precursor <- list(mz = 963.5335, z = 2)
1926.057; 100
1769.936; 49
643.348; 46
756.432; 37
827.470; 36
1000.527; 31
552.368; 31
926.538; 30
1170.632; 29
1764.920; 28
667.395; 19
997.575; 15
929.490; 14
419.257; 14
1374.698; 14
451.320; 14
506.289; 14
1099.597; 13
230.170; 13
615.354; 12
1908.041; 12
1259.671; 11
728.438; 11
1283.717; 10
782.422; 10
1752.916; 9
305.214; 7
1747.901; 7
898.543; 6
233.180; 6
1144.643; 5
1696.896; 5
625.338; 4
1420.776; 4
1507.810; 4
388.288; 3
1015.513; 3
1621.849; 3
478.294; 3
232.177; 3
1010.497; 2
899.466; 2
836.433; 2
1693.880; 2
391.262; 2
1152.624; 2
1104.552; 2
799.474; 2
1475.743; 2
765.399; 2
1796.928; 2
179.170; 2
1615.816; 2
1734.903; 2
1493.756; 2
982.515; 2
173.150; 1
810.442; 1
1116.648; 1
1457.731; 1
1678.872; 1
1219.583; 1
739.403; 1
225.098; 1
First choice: [TMTpro]-NSHIAVAFDDTK[TMTpro]
Confidence: 99%
Mods: a TMTpro tag on the N-terminus and a TMTpro tag on K12 | Formula: C73[13C]14H138N18[15N]4O26 | Monoisotopic mass: 1925.0504 Da | Precursor error: +1.1 ppm | Explained intensity: 77% | Backbone bonds with an ion: 11 of 11 | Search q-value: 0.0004 | Taxon: Python bivittatus
Ion assignments:
1926.057; 100 parent
1769.936; 49 unassigned
643.348; 46 b3
756.432; 37 b4
827.470; 36 b5
1000.527; 31 y6
552.368; 31 y2
926.538; 30 b6
1170.632; 29 y8
1764.920; 28 unassigned
667.395; 19 y3
997.575; 15 b7
929.490; 14 y5
419.257; 14 b1
1374.698; 14 b10
451.320; 14 y1
506.289; 14 b2
1099.597; 13 y7
230.170; 13 unassigned
615.354; 12 a3
1908.041; 12 unassigned
1259.671; 11 b9
728.438; 11 a4
1283.717; 10 y9
782.422; 10 y4
1752.916; 9 unassigned
305.214; 7 tag ion
1747.901; 7 unassigned
898.543; 6 a6
233.180; 6 unassigned
1144.643; 5 b8
1696.896; 5 unassigned
625.338; 4 b3-H2O
1420.776; 4 y10
1507.810; 4 y11
388.288; 3 unassigned
1015.513; 3 unassigned
1621.849; 3 unassigned
478.294; 3 a2
232.177; 3 unassigned
1010.497; 2 unassigned
899.466; 2 unassigned
836.433; 2 unassigned
1693.880; 2 unassigned
391.262; 2 a1
1152.624; 2 y8-H2O
1104.552; 2 unassigned
799.474; 2 a5
1475.743; 2 b11
765.399; 2 y4-NH3
1796.928; 2 unassigned
179.170; 2 unassigned
1615.816; 2 unassigned
1734.903; 2 unassigned
1493.756; 2 unassigned
982.515; 2 y6-H2O
173.150; 1 unassigned
810.442; 1 b5-NH3
1116.648; 1 a8
1457.731; 1 b11-H2O
1678.872; 1 unassigned
1219.583; 1 unassigned
739.403; 1 b4-NH3
225.098; 1 int. SH

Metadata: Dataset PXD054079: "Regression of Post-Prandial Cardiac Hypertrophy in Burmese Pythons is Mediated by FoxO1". Sample origin: Python bivittatus. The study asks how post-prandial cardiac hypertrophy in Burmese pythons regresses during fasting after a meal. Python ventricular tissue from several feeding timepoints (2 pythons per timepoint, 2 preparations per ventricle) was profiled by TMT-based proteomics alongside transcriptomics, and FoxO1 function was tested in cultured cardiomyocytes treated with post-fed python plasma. Sample conditions: material: heart ventricle tissue; mixed: pooled feeding timepoints (TMT multiplex). enzyme=trypsin. Acquisition was done on Q Exactive HF-X. Fragment peaks have been charge-reduced to 1+ wherever their charge could be determined.